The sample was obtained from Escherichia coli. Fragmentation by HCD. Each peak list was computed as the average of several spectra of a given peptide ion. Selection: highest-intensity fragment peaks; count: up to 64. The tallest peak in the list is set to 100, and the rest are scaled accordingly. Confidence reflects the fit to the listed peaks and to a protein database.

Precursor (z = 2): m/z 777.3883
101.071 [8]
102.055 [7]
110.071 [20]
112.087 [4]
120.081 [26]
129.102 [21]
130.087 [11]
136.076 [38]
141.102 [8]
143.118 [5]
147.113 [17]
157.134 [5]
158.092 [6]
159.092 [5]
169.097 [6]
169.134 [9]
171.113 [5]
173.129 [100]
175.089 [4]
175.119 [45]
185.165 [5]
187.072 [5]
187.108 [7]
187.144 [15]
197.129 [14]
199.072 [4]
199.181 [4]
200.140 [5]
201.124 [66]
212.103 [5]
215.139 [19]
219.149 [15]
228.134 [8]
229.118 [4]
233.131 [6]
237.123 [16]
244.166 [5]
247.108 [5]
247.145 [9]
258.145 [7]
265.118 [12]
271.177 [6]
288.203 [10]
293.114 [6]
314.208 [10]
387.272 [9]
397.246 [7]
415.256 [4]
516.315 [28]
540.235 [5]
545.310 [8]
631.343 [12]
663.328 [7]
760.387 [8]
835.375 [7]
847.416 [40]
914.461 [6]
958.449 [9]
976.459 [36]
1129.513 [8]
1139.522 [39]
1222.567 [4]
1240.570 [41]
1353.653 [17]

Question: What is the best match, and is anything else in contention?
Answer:
* SILTYESEDEVIR (0.99)

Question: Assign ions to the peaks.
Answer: 102.055 Imm-E, 112.087 Imm-R-17, 136.076 Imm-Y, 158.092 y1-17, 173.129 a2, 175.119 y1, 187.144 LT-28 internal, 197.129 LT-18 internal, 201.124 b2, 215.139 LT internal, 229.118 EV internal, 237.123 TY-28 internal, 247.108 TY-18 internal, 265.118 TY internal, 271.177 y2-17, 288.203 y2, 293.114 YE internal, 314.208 b3, 387.272 y3, 397.246 b4-18, 415.256 b4, 516.315 y4, 631.343 y5, 760.387 y6, 847.416 y7, 958.449 y8-18, 976.459 y8, 1139.522 y9, 1222.567 y10-18, 1240.570 y10, 1353.653 y11

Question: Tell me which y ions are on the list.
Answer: y1, y2, y3, y4, y5, y6, y7, y8, y9, y10 and y11.

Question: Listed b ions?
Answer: b2, b3 and b4.

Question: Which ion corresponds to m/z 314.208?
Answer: That peak, m/z 314.208, is b3: the first 3 residues (SIL), charge 1+.